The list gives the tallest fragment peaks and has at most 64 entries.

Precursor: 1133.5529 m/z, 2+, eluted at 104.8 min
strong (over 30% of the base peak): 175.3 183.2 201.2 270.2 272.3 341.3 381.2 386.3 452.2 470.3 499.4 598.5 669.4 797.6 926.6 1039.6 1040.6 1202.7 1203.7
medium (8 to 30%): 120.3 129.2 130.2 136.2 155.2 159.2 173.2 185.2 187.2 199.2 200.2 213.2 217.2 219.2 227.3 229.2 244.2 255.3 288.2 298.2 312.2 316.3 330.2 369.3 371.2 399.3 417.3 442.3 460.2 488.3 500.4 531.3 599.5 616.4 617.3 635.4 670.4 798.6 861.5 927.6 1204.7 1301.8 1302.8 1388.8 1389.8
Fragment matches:
y1	175.3
y2	272.3
y3	386.3
y4	499.4
y5	598.5
y6	669.4
y7	797.6
y8	926.6
y9	1039.6
y10	1202.7
y11	1301.8
y12	1388.8
b2	201.2
b3	330.2
b4	417.3
b5	488.3
b6	635.4
y2-NH3	255.3
y3-NH3	369.3
b2-H2O	183.2
b3-H2O	312.2
b4-H2O	399.3
b5-H2O	470.3
b6-H2O	617.3
a2	173.2
a5	460.2
imm. F	120.3
imm. Y	136.2
y4 isotope	500.4
y6 isotope	670.4
y7 isotope	798.6
y8 isotope	927.6
y9 isotope	1040.6
y10 isotope	1203.7
y11 isotope	1302.8
y12 isotope	1389.8
Match: EAESAFGDASVYLEQAVLNPR
Probability: 0.99
Close rivals: n/a
Chemical formula: C99H152N26O35; Precursor error: -0.0 ppm; Explained intensity: 69%; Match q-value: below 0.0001; Protein match: Pyruvate carboxylase (pca, I7G857); Residues: 187-207; Species: Mycolicibacterium smegmatis; Measured neutral mass: 2265.091 Da; Order not fixed by the main ion series: E1-A2, G7-A9

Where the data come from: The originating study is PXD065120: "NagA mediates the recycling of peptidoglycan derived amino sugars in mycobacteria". The sample under study is from Mycolicibacterium smegmatis. Sample details: material: whole cells; medium: Middlebrook 7H9; time: mid-exponential phase (OD600 0.8); genotype: wild type. Cleavage enzyme: trypsin. Analysis was carried out on Orbitrap Fusion. The fragment scans are low resolution (about ±0.5 m/z).